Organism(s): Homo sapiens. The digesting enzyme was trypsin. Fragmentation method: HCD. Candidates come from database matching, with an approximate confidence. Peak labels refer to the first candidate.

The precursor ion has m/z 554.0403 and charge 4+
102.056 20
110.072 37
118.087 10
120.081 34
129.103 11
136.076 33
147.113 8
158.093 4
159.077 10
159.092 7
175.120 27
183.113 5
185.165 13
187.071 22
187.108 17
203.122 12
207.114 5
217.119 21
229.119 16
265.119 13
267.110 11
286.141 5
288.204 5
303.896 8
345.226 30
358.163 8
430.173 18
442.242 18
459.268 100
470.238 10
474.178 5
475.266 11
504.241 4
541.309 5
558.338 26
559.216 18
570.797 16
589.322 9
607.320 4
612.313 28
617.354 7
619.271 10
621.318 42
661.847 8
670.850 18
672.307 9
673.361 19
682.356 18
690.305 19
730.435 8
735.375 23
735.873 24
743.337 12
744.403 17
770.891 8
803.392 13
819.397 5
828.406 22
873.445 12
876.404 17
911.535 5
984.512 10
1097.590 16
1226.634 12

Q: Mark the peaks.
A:
175.120,y1
288.204,y2
345.226,y3
459.268,y4
558.338,y5
673.361,y6
744.403,y7
873.445,y8
430.173,b3
559.216,b4
672.307,b5
743.337,b6
570.797,b9^2+
621.318,b10^2+
670.850,b11^2+
735.375,b12^2+
770.891,b13^2+
828.406,b14^2+
158.093,y1-NH3
442.242,y4-NH3
541.309,y5-NH3
612.313,b10-H2O^2+
661.847,b11-H2O^2+
819.397,b14-H2O^2+
265.119,a2
159.077,int AD-CO
187.071,int AD
229.119,int VE
267.110,int EH
286.141,int ADV
102.056,imm. E
110.072,imm. H
136.076,imm. Y
735.873,b12^2+ isotope

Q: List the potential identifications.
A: YEHELALRQTVEADVNGLR, 0.99

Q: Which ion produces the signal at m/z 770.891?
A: It is b13^2+ at m/z 770.891: the first 13 residues (YEHELALRQTVEA), charge 2+.